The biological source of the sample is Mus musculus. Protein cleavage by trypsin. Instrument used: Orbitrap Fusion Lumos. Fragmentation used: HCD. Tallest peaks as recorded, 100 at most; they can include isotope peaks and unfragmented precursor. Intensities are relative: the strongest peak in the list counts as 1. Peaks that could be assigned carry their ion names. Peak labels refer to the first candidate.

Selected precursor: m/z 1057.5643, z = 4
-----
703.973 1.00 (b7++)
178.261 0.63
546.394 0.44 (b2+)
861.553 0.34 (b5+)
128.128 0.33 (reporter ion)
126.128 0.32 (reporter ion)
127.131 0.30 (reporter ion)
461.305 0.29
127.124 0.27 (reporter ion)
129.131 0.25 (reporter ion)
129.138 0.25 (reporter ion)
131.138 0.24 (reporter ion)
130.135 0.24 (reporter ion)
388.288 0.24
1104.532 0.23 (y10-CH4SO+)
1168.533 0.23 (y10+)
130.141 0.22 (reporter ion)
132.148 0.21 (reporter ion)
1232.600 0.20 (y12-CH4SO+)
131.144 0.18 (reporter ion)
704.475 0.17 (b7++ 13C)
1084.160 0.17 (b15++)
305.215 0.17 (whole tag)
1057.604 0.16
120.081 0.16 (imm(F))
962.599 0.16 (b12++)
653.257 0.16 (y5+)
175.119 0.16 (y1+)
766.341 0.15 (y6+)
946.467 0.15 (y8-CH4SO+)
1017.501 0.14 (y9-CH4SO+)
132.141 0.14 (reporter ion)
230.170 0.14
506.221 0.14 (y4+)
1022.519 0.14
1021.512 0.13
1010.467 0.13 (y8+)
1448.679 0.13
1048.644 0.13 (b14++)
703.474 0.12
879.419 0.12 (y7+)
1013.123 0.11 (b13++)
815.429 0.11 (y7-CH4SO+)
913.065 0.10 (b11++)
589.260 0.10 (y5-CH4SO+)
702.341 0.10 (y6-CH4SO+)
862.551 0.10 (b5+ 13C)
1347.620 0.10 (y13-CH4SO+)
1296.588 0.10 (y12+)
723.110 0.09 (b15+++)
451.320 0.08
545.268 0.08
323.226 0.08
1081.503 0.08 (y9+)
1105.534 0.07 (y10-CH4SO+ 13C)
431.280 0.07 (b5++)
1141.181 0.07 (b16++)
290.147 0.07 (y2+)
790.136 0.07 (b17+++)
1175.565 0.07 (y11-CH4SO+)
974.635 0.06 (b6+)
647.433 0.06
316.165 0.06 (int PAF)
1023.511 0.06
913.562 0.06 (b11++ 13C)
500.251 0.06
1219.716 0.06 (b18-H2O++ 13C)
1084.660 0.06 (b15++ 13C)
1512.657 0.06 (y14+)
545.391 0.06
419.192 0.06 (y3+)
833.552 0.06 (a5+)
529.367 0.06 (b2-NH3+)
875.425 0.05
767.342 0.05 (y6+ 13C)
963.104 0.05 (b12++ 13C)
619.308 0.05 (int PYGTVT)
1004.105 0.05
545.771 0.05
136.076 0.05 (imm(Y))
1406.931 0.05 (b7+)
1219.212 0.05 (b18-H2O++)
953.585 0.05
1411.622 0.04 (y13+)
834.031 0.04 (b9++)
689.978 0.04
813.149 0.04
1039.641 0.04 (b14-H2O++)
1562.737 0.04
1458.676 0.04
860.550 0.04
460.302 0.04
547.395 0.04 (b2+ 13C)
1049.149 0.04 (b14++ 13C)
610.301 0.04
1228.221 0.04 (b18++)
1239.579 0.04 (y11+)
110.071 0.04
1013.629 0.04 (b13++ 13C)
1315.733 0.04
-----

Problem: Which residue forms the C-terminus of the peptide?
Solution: Arginine (R).

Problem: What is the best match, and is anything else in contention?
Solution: LK[+304.2071]PAFIK[+304.2071]PYGTVTAANSSFLTDGASAMLIM[+15.9949]SEDR
Chance of being right: 99%
Next best: none

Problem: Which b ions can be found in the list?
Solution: b2, b5, b6, b7, b9, b11, b12, b13, b14, b15, b16, b17 and b18.

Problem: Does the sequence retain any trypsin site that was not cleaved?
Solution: None.

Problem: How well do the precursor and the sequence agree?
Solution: Theory gives m/z 1057.5636; the error is then +0.7 ppm.

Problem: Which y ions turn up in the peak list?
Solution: y1, y2, y3, y4, y5, y6, y7, y8, y9, y10, y11, y12, y13 and y14.